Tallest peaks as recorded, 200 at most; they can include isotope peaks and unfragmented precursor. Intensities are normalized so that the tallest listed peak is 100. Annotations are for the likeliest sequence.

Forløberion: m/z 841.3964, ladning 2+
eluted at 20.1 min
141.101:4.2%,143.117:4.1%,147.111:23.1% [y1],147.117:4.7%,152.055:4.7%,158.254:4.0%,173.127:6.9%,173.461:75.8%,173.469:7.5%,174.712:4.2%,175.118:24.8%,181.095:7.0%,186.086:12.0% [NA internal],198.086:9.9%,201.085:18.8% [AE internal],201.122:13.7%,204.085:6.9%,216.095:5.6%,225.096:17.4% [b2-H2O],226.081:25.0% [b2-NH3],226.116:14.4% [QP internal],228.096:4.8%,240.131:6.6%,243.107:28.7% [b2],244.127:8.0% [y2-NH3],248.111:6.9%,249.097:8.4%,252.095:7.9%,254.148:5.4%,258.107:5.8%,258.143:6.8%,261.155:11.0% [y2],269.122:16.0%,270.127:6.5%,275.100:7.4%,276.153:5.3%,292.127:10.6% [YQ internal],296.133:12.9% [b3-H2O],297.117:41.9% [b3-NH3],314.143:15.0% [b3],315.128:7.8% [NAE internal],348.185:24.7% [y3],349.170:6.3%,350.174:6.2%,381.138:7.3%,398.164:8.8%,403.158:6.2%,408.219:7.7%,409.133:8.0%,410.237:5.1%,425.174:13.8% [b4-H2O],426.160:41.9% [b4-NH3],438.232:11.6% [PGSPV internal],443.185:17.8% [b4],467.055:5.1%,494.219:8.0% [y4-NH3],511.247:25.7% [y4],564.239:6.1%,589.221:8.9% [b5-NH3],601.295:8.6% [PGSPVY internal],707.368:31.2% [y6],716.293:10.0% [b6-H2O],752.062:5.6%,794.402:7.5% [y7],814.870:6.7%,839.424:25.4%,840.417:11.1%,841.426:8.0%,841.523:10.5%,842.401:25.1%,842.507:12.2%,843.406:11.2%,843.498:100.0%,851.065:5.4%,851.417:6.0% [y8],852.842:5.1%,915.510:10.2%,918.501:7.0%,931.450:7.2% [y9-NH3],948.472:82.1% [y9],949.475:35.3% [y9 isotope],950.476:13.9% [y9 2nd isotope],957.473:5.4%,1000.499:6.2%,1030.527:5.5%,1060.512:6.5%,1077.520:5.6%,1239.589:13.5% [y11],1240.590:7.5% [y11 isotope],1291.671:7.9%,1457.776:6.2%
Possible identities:
- QNAEYQPGSPVYSNK: 99%
Monoisotopic mass: 1680.7744 Da; Precursor error: +2.3 ppm; Matched intensity: 50%; Observed mass: 1680.778 Da; Termini: one end was not made by the enzyme

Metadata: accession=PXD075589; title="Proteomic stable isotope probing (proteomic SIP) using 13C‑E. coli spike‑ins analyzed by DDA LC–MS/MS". The sample: organism: mouse gut microbiome with Escherichia coli spike-in; material: feces peptides spiked with E. coli peptides; treatment: 13C-labeled E. coli peptide spike-in; dose: 50 atom% 13C. Proteolysis: trypsin. MS/MS on Orbitrap Fusion, fragmentation by HCD.